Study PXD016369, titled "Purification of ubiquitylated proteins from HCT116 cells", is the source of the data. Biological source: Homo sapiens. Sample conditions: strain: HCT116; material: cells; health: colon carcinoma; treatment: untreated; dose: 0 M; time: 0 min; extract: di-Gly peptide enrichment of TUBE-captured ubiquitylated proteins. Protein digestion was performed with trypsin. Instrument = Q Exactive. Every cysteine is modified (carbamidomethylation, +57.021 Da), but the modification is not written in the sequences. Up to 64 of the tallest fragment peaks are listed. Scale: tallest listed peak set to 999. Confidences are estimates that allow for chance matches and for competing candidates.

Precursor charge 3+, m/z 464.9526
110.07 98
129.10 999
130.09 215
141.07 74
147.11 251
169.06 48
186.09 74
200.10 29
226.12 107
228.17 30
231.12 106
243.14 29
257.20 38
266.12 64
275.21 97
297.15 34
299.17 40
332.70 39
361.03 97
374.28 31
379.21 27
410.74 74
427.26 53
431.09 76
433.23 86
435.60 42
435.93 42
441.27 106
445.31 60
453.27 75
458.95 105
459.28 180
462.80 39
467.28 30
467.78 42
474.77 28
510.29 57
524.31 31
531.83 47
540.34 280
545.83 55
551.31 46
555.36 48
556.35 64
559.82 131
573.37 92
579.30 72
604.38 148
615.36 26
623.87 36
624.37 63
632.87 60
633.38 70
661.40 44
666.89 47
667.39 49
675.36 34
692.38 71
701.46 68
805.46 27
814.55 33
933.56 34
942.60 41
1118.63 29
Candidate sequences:
- ANKHQIKQAVKK (secure, 99%)
Formula: C61H109N21O16; Monoisotopic mass: 1391.8361 Da; Intensity explained: 77%; Bond coverage: 11 of 11; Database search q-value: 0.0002; Taxon: Homo sapiens; Precursor neutral mass: 1391.836 Da
Assignments:
110.07,immonium H
129.10,y1-H2O
130.09,y1-NH3
147.11,y1
169.06,b2-NH3
186.09,b2
200.10,int QA
228.17,int VK
243.14,int NK
257.20,y2-H2O
266.12,int HQ
275.21,y2
297.15,b3-NH3
299.17,int QAV
374.28,y3
379.21,int HQI
410.74,b7 2+
427.26,int KQAV
433.23,b4-H2O
441.27,y11 3+
445.31,y4
458.95,precursor-H2O 3+
459.28,precursor-NH3 3+
474.77,b8 2+
510.29,b9 2+
531.83,y9-NH3 2+
540.34,y9 2+
551.31,b10-NH3 2+
556.35,y5-NH3
559.82,b10 2+
573.37,y5
579.30,b5
604.38,y10 2+
615.36,b11-NH3 2+
623.87,b11 2+
661.40,y11 2+
675.36,b6-NH3
692.38,b6
701.46,y6
814.55,y7
942.60,y8
1118.63,b10